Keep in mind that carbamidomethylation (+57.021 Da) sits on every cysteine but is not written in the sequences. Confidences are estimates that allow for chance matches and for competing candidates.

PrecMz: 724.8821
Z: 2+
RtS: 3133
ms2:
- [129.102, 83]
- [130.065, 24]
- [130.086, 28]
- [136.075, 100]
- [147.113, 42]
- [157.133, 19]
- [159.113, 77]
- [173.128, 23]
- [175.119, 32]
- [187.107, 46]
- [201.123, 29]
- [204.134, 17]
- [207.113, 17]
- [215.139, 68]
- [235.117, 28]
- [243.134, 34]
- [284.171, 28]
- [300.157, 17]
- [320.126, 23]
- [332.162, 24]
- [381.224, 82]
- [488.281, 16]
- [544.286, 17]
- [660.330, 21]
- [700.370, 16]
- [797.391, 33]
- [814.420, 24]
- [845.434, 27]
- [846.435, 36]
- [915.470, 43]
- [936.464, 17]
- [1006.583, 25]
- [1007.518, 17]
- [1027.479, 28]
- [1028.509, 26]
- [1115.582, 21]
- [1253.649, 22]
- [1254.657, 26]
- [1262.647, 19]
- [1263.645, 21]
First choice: SVFSLTNGVYPHK
How sure: 99%
Next best: none close
Precursor error: +2.5 ppm
Explained intensity: 64%
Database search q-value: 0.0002
Residues the ladder does not order: S1-V2, S4-L5, G8-V9
Annotated peaks: 129.102 y1-H2O+; 130.086 y1-NH3+; 136.075 Imm-Y; 147.113 y1+; 159.113 a2+; 173.128 int(SL-CO); 187.107 b2+; 201.123 int(SL); 215.139 int(LT); 235.117 int(PH); 284.171 y2+; 381.224 y3+; 544.286 y4+; 700.370 y6+; 797.391 y7-NH3+; 814.420 y7+; 915.470 y8+; 1115.582 y10+; 1262.647 y11+; 1263.645 y11+ isotope

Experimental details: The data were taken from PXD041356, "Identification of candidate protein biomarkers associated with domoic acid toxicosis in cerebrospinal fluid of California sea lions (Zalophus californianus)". Species sampled: Zalophus californianus. Proteomics of cerebrospinal fluid from stranded California sea lions to find candidate biomarkers of domoic acid toxicosis. Animals were grouped as acute toxicosis (n=8), chronic toxicosis (n=19) or no toxicosis (n=13), with 40 post-mortem CSF samples analysed label-free. Experimental condition: material: cerebrospinal fluid; setting: stranded animals in rehabilitation, collected post-mortem. Cleavage enzyme: trypsin. The mass spectrometer used for acquisition was Orbitrap Fusion Lumos.